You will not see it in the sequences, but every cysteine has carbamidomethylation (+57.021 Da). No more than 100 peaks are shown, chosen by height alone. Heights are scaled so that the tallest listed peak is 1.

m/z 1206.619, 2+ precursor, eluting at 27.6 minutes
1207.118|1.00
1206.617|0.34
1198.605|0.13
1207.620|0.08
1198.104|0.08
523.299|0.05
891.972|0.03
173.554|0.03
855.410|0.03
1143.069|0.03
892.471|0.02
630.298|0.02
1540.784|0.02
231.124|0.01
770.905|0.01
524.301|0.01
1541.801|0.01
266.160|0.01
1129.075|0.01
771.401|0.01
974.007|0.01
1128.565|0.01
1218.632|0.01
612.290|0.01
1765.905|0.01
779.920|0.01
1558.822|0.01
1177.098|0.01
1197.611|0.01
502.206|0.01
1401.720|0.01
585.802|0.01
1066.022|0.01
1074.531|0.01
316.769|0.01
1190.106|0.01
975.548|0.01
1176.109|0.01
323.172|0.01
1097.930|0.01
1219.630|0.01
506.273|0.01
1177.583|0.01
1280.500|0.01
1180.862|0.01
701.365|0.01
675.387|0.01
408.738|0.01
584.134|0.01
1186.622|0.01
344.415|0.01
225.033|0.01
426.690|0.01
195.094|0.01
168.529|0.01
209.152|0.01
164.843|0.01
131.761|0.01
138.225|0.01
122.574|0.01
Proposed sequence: KHNSYPQPPQPYPAQRPPGPR
Probability: 0.90
Mods: none; Protein: Kinesin-like protein KIF1C (KIF1C, O43896); Protein positions: 1057-1077; Protein's organism: Homo sapiens; Precursor neutral mass: 2411.223 Da
Identified fragments: 266.16 [b2] | 323.17 [internal PQP] | 502.21 [internal HNSY] | 506.27 [y5-17] | 523.30 [y5] | 524.30 [y5+i] | 612.29 [b5-18] | 630.30 [b5] | 770.91 [y14-17^2] | 771.40 [y14-17^2+i] | 855.41 [b7] | 891.97 [y16^2] | 892.47 [y16^2+i] | 975.55 [y9] | 1177.58 [b10] | 1197.61 [parent-18^2] | 1198.10 [parent-17^2] | 1198.61 [parent-17^2+i] | 1206.62 [parent^2] | 1218.63 [y11-17] | 1219.63 [y11-17+i] | 1765.91 [y16-17]

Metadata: Cleaved with trypsin. Spectra from Orbitrap Fusion.